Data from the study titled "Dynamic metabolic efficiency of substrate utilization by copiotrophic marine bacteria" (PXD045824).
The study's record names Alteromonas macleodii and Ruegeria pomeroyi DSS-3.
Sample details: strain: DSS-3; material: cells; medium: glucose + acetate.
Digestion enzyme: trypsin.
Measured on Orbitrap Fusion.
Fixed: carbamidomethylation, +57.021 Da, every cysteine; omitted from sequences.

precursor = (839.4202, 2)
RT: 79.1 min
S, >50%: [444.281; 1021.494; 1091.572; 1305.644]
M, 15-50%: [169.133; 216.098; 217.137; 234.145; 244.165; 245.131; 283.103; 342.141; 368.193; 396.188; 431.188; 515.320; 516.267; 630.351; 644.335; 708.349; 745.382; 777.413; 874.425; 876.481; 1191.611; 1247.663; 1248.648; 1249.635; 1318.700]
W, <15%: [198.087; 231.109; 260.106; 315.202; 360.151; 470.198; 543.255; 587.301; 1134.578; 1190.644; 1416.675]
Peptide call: SGSQAGVSQVFDAPISK
Assignment confidence: probable, 90%
Could also be: none
Modified residues: none; Formula: C72H116N20O26; Precursor error: -6.6 ppm; Intensity explained: 39%; Backbone bonds with an ion: 10 of 16; Measured neutral mass: 1676.826 Da
Identified fragments:
y2	234.145
y4	444.281
y5	515.320
y6	630.351
y7	777.413
y8	876.481
y10	1091.572
y11	1190.644
y12	1247.663
y13	1318.700
b4	360.151
b5	431.188
b4-H2O	342.141
b6-H2O	470.198
Probable co-eluting peptide: LMQGGGLFETGAGGSAPK, 2+, precursor 839.42. Ions: y2 244.165, b2 245.131, y3 315.202, y8 644.335, y9 745.382, y10 874.425, y11 1021.494, y12 1134.578, y15 1305.644